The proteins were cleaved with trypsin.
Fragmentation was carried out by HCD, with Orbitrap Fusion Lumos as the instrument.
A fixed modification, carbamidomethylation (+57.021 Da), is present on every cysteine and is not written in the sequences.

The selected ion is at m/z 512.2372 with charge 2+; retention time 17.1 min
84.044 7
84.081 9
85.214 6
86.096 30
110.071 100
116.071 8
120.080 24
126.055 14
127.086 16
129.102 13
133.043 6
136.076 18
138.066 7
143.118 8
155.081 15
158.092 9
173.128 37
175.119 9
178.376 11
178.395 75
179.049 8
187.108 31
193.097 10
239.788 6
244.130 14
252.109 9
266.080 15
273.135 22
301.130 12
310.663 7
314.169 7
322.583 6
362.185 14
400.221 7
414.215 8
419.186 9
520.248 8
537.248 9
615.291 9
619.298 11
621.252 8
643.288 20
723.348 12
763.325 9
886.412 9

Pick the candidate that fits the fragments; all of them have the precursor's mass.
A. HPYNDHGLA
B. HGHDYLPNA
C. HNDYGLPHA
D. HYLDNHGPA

D, sequence HYLDNHGPA. Matched b and y fragment ions: 1 for A, 1 for B, 2 for C and 8 for D.

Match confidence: confident
Fragment matches:
L/I immonium: 86.096
H immonium: 110.071
internal-GP-CO: 127.086
Y immonium: 136.076
internal-GP: 155.081
y2: 187.108
y3: 244.130
internal-NH: 252.109
a2: 273.135
b2: 301.130
b3: 414.215
b7²⁺: 419.186
a5: 615.291
b5: 643.288
y7: 723.348
b6-NH3: 763.325
y8: 886.412